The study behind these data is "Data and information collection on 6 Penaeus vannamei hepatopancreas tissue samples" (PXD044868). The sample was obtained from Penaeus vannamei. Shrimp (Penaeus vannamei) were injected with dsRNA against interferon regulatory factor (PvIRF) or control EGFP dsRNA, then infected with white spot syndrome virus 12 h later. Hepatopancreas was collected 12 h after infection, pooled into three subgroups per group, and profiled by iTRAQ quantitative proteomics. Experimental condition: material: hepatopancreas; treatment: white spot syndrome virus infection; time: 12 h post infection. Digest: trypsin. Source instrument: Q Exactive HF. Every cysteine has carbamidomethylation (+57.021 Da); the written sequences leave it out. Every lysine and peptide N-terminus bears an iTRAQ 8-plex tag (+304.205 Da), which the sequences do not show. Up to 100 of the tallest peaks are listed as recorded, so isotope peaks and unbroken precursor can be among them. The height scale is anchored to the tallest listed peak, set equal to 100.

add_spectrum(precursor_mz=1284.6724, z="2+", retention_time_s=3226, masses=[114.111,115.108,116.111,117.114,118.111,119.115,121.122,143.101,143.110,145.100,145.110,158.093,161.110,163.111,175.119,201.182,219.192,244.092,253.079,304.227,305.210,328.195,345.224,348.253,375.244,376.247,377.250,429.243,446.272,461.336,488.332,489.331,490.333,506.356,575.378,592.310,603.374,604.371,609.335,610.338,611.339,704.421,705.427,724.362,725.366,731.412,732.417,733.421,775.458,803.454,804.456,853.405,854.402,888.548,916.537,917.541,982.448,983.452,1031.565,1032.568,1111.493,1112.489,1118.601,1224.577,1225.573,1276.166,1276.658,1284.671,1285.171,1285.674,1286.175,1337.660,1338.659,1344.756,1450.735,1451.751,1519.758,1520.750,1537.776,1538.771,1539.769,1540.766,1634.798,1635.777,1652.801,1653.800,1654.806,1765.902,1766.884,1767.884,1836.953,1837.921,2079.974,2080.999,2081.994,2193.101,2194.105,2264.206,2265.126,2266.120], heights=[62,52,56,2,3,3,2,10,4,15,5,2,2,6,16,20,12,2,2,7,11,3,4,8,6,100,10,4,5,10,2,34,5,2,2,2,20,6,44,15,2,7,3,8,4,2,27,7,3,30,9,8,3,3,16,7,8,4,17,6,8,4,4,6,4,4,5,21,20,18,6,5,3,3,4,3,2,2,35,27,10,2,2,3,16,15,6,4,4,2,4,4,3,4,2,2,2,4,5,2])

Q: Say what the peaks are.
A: 175.12 y1 +R, 345.22 y3 +GL, 446.27 y4 +T, 609.34 y5 +Y, 724.36 y6 +D, 853.41 y7 +E, 982.45 y8 +E, 1111.49 y9 +E, 1224.58 y10 +I, 1337.66 y11 +L, 1450.74 y12 +L, 1537.78 y13 +S, 1652.80 y14 +N[Deamidated], 1765.90 y15 +L, 1836.95 y16 +A, 2079.97 y18 +NE, 2193.10 y19 +I, 376.25 b1 +A, 489.33 b2 +I, 603.37 b3 +N, 732.42 b4 +E, 803.45 b5 +A, 916.54 b6 +L, 1031.57 b7 +N[Deamidated], 1118.60 b8 +S, 1344.76 b10 +LL, 158.09 y1-NH3, 328.20 y3-NH3, 429.24 y4-NH3, 592.31 y5-NH3, 1519.76 y13-H2O, 1634.80 y14-H2O, 1635.78 y14-NH3, 348.25 a1, 461.34 a2, 575.38 a3, 704.42 a4, 775.46 a5, 888.55 a6, 1276.17 p-NH3²⁺, 1284.67 p²⁺, 244.09 internal NE, 305.21 intact tag, 114.11 reporter, 115.11 reporter, 116.11 reporter, 117.11 reporter, 118.11 reporter, 119.12 reporter, 121.12 reporter, 377.25 b1+i, 490.33 b2+i, 610.34 y5+i, 611.34 y5+2i, 705.43 a4+i, 725.37 y6+i, 733.42 b4+i, 804.46 b5+i, 854.40 y7+i, 917.54 b6+i, 983.45 y8+i, 1032.57 b7+i, 1112.49 y9+i, 1225.57 y10+i, 1276.66 p-NH3²⁺+i, 1285.17 p²⁺+i, 1285.67 p²⁺+2i, 1286.18 p²⁺+3i, 1338.66 y11+i, 1451.75 y12+i, 1520.75 y13-H2O+i, 1538.77 y13+i, 1539.77 y13+2i, 1540.77 y13+3i, 1653.80 y14+i, 1654.81 y14+2i, 2194.11 y19+i

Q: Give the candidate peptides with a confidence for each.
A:
* AINEALN[Deamidated]SLLIEEEDYTGLR: high, 99%

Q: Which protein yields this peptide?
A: Clathrin heavy chain (A0A1B1LJC9), residues 1469 to 1488; number of other genes with the same peptide: 1.

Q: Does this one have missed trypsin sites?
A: No site was missed.

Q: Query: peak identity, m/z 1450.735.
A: m/z 1450.735: y12, the last 12 residues (LLIEEEDYTGLR), charge 1+.